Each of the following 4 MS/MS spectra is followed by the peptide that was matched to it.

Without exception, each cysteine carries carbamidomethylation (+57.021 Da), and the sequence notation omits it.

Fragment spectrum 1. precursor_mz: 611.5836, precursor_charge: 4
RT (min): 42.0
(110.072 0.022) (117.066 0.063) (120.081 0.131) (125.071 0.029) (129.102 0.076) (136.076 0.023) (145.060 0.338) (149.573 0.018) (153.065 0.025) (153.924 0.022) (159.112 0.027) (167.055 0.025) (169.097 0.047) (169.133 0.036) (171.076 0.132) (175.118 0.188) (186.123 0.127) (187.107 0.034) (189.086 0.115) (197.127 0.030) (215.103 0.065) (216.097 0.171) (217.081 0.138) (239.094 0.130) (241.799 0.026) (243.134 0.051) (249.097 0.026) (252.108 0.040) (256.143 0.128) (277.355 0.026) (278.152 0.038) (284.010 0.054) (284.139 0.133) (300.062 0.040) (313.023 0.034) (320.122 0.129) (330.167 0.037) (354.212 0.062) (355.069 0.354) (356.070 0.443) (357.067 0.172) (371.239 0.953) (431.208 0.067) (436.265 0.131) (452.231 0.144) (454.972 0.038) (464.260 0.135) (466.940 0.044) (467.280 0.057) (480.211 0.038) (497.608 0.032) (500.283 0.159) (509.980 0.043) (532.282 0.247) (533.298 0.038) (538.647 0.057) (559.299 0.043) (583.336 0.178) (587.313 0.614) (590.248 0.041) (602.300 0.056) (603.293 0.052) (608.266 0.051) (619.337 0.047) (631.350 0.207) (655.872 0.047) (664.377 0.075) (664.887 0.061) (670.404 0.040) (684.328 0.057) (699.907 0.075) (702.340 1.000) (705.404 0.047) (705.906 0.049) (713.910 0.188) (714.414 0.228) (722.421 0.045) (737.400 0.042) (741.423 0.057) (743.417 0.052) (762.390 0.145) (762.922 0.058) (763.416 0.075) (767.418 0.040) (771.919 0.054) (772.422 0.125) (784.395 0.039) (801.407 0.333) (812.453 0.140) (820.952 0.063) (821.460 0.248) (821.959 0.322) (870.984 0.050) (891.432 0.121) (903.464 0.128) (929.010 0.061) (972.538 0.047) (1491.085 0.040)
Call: SGAPWFKKPLKNTSVVDSEPVR selected as M+1
Confidence: 0.90
Mods: none
Molecular formula: C111H176N30O32
Protein match: Nexilin (NEXN, Q0ZGT2)
Assignments: 175.118: y1, 371.239: y3, 186.123: y3++, 500.283: y4, 587.313: y5, 702.340: y6, 801.407: y7, 972.538: y17++, 145.060: b2, 216.097: b3, 771.919: b14++, 821.460: b15++, 870.984: b16++, 619.337: b17+++, 354.212: y3-NH3, 684.328: y6-H2O, 762.922: b14-H2O++, 763.416: b14-NH3++, 812.453: b15-H2O++, 117.066: a2, 159.112: int(SV-CO), 169.097: int(AP), 169.133: int(PV-CO), 171.076: int(TS-H2O), 187.107: int(SV), 189.086: int(TS), 197.127: int(PV), 215.103: int(VD), 217.081: int(SE), 256.143: int(PW-CO), 284.139: int(PW), 431.208: int(PWF), 559.299: int(PWFK), 120.081: imm. F, 772.422: b14++ isotope, 821.959: b15++ isotope

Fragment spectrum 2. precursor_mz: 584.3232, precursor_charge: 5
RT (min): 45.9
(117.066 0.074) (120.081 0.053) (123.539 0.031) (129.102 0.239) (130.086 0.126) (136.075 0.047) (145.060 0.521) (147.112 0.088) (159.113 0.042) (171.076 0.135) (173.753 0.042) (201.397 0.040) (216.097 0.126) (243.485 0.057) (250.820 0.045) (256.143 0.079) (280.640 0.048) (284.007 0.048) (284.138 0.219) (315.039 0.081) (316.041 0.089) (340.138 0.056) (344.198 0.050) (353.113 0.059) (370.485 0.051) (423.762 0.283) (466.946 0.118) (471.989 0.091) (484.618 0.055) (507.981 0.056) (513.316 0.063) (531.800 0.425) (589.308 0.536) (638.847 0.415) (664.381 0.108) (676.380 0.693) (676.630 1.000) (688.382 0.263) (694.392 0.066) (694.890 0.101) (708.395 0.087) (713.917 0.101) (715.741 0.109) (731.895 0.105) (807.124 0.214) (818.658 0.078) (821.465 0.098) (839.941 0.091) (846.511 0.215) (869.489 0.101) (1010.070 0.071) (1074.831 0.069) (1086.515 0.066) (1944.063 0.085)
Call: SGAPWFKKPLKNTSVVDSEPVRFTVK
Confidence: 0.90
Mods: none
Molecular formula: C135H213N35O37
Protein match: Nexilin (NEXN, Q0ZGT2)
Assignments: 147.112: y1, 846.511: y7, 423.762: y7++, 531.800: y9++, 589.308: y10++, 638.847: y11++, 688.382: y12++, 731.895: y13++, 807.124: y21+++, 145.060: b2, 216.097: b3, 821.465: b15++, 129.102: y1-H2O, 130.086: y1-NH3, 117.066: a2, 256.143: int(PW-CO), 284.138: int(PW), 120.081: imm. F

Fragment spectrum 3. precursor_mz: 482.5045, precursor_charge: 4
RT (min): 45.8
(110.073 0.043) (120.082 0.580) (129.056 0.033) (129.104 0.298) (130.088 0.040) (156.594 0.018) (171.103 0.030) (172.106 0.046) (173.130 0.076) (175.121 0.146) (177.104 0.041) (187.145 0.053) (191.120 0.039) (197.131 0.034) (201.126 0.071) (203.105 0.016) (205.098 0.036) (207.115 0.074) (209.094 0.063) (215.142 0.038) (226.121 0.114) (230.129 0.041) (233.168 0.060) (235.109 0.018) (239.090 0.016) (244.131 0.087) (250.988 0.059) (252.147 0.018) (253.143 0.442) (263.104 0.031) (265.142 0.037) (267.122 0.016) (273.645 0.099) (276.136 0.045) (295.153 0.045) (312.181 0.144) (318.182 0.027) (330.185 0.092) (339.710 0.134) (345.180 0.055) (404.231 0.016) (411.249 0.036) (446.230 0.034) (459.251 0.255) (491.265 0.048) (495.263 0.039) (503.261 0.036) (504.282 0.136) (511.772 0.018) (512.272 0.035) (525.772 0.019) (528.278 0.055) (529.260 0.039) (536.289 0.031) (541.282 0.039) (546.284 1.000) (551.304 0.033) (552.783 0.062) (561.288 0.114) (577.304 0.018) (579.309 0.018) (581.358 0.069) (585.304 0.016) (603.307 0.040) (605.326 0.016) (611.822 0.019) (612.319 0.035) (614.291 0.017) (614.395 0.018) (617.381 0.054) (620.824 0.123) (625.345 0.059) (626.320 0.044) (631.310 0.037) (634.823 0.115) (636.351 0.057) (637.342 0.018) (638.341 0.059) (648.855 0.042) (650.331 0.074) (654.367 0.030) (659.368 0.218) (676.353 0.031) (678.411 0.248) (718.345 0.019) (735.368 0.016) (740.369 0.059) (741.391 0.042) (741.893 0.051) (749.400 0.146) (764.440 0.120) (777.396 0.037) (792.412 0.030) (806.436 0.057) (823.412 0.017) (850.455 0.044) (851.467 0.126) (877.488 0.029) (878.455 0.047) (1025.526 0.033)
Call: DKTTGQSKGFAFISFHR
Confidence: 0.98
Mods: none
Molecular formula: C87H131N25O25
Protein match: Eukaryotic translation initiation factor 3 subunit G (EIF3G, O75821)
Assignments: 175.121: y1, 312.181: y2, 156.594: y2++, 459.251: y3, 230.129: y3++, 546.284: y4, 273.645: y4++, 659.368: y5, 330.185: y5++, 806.436: y6, 541.282: y9++, 648.855: y11++, 741.391: y13++, 528.278: y14+++, 244.131: b2, 345.180: b3, 446.230: b4, 631.310: b6, 718.345: b7, 525.772: b10++, 561.288: b11++, 634.823: b12++, 295.153: y2-NH3, 529.260: y4-NH3, 226.121: b2-H2O, 614.291: b6-NH3, 173.130: int(IS-CO), 177.104: int(GF-CO), 201.126: int(IS), 203.105: int(TT), 205.098: int(GF), 207.115: int(SF-CO), 235.109: int(SF), 276.136: int(GFA), 404.231: int(KGFA), 495.263: int(FISF), 110.073: imm. H, 120.082: imm. F, 741.893: y13++ isotope

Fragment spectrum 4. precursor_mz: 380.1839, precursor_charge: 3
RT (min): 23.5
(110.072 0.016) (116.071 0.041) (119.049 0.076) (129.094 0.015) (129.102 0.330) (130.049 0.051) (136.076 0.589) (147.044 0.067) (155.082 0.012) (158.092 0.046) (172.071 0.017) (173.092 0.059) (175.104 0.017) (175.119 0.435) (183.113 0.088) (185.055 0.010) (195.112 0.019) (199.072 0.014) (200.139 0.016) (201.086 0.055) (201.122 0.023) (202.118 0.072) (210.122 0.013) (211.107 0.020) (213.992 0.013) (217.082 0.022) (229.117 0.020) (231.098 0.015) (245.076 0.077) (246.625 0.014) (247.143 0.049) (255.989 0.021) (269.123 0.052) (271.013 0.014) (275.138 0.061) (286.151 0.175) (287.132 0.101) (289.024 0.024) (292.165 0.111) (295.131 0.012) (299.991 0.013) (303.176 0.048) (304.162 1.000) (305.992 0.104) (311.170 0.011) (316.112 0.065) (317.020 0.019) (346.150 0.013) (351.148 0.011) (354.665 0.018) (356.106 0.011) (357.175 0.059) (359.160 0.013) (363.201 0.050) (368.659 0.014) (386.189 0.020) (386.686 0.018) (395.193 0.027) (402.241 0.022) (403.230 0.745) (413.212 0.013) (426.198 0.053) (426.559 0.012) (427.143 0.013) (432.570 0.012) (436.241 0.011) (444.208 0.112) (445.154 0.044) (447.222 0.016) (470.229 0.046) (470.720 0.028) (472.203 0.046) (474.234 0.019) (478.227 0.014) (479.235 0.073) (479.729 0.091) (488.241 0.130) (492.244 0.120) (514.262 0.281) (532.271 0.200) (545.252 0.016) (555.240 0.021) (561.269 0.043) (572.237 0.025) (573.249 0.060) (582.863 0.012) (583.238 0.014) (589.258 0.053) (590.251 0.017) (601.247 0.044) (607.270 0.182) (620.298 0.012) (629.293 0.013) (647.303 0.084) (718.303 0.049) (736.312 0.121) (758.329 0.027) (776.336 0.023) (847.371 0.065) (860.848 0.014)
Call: YKAEDEVQ[+0.9840]R
Confidence: 0.99
Mods: deamidation on Q8
Molecular formula: C48H75N13O19
Assignments: 175.119: y1, 304.162: y2, 403.230: y3, 202.118: y3++, 532.271: y4, 647.303: y5, 776.336: y6, 847.371: y7, 488.241: y8++, 292.165: b2, 363.201: b3, 492.244: b4, 246.625: b4++, 607.270: b5, 736.312: b6, 368.659: b6++, 158.092: y1-NH3, 286.151: y2-H2O, 287.132: y2-NH3, 514.262: y4-H2O, 629.293: y5-H2O, 758.329: y6-H2O, 479.235: y8-H2O++, 479.729: y8-NH3++, 275.138: b2-NH3, 474.234: b4-H2O, 589.258: b5-H2O, 295.131: b5-H2O++, 718.303: b6-H2O, 173.092: int(AE-CO), 200.139: int(KA), 201.086: int(AE), 201.122: int(EV-CO), 211.107: int(EV-H2O), 217.082: int(ED-CO), 229.117: int(EV), 245.076: int(ED), 316.112: int(AED), 444.208: int(KAED), 445.154: int(AEDE), 136.076: imm. Y

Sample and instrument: Taxonomy: Homo sapiens. Enzymatic digestion was performed using trypsin. Fragmentation = HCD.